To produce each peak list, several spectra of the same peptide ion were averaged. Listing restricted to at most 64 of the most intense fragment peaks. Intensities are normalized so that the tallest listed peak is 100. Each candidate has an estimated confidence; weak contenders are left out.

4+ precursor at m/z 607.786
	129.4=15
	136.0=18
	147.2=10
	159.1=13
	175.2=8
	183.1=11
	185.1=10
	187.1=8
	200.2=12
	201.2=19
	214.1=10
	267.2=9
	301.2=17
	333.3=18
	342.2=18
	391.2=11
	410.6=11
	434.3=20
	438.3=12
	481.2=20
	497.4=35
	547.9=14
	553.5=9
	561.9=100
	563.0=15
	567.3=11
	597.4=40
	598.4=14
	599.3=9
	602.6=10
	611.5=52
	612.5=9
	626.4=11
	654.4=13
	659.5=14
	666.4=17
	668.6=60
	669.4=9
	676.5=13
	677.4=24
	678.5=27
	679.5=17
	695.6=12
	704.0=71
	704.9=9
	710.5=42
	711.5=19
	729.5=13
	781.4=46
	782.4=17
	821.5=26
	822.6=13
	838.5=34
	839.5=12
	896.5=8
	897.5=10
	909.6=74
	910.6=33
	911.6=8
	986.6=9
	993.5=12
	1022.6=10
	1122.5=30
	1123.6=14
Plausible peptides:
#1 YHHEVDPDEVNALAQLM[Oxidation]TW[Oxidation]K, 99%
Modifications: oxidation on M17 and oxidation on W19
Calculated monoisotopic mass: 2427.1165 Da
Bond coverage: 16 of 19
Explained peaks:
	129.4=15 <?>
	136.0=18 <?>
	147.2=10 <y(1)>
	159.1=13 <?>
	175.2=8 <y(2)(2+)>
	183.1=11 <?>
	185.1=10 <?>
	187.1=8 <?>
	200.2=12 <?>
	201.2=19 <?>
	214.1=10 <?>
	267.2=9 <?>
	301.2=17 <b(2)>
	333.3=18 <?>
	342.2=18 <?>
	391.2=11 <b(6)(2+)>
	410.6=11 <?>
	434.3=20 <?>
	438.3=12 <b(3)>
	481.2=20 <?>
	497.4=35 <b(8)(2+)>
	547.9=14 <?>
	553.5=9 <?>
	561.9=100 <b(9)(2+)>
	563.0=15 <?>
	567.3=11 <b(4)>
	597.4=40 <y(4)>
	598.4=14 <y(4) M+1>
	599.3=9 <?>
	602.6=10 <b(10)-H2O(2+)>
	611.5=52 <b(10)(2+)>
	612.5=9 <?>
	626.4=11 <?>
	654.4=13 <?>
	659.5=14 <b(11)-H2O(2+)>
	666.4=17 <b(5)>
	668.6=60 <b(11)(2+)>
	669.4=9 <?>
	676.5=13 <?>
	677.4=24 <?>
	678.5=27 <?>
	679.5=17 <?>
	695.6=12 <?>
	704.0=71 <b(12)(2+)>
	704.9=9 <?>
	710.5=42 <y(5)>
	711.5=19 <y(5) M+1>
	729.5=13 <?>
	781.4=46 <b(6)>
	782.4=17 <b(6) M+1>
	821.5=26 <y(6)-NH3>
	822.6=13 <y(6)-NH3 M+1>
	838.5=34 <y(6)>
	839.5=12 <y(6) M+1>
	896.5=8 <?>
	897.5=10 <?>
	909.6=74 <y(7)>
	910.6=33 <y(7) M+1>
	911.6=8 <?>
	986.6=9 <?>
	993.5=12 <b(8)>
	1022.6=10 <y(8)>
	1122.5=30 <b(9)>
	1123.6=14 <b(9) M+1>

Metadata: Species sampled: Zea mays. The fragments were produced by HCD. Fragments were measured at unit resolution, so match them within 0.5 m/z.